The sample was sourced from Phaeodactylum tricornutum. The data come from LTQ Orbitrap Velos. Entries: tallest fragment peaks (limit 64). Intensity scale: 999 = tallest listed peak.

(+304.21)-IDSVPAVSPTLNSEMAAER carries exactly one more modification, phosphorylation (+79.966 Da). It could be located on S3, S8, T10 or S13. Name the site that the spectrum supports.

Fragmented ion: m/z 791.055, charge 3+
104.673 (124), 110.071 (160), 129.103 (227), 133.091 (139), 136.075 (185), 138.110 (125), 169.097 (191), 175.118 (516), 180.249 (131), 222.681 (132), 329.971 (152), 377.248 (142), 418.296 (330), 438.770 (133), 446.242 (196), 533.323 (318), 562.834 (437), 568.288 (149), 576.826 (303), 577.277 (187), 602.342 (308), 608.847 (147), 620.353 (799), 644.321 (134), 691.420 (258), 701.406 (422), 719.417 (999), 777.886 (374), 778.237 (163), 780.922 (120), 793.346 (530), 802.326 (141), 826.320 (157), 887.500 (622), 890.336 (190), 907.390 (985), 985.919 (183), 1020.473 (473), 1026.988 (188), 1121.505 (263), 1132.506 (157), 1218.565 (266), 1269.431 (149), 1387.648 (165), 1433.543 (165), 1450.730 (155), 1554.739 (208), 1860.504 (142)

The modified site is S8, giving (+304.21)-IDSVPAVS(+79.97)PTLNSEMAAER. Ion evidence (y10 at 1121.505 and y11 at 1218.565) fits S8, not T10. Putting the modification on S8 matches b3 at 620.353, b4 at 719.417 and b6 at 887.500; putting it on S3 does not. What is seen for y7 at 793.346, y8 at 907.390 and y9 at 1020.473 fits S8 and does not fit S13.

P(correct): 99%
Fragment ions:
internal PA: 169.097
y1: 175.118
b1: 418.296
y4: 446.242
b2: 533.323
y5: 577.277
b3-H2O: 602.342
b3: 620.353
a4: 691.420
b4-H2O: 701.406
b4: 719.417
y15-H3PO4 2+: 777.886
y7: 793.346
b6: 887.500
y8: 907.390
y9: 1020.473
y10: 1121.505
y11: 1218.565
y15-H3PO4: 1554.739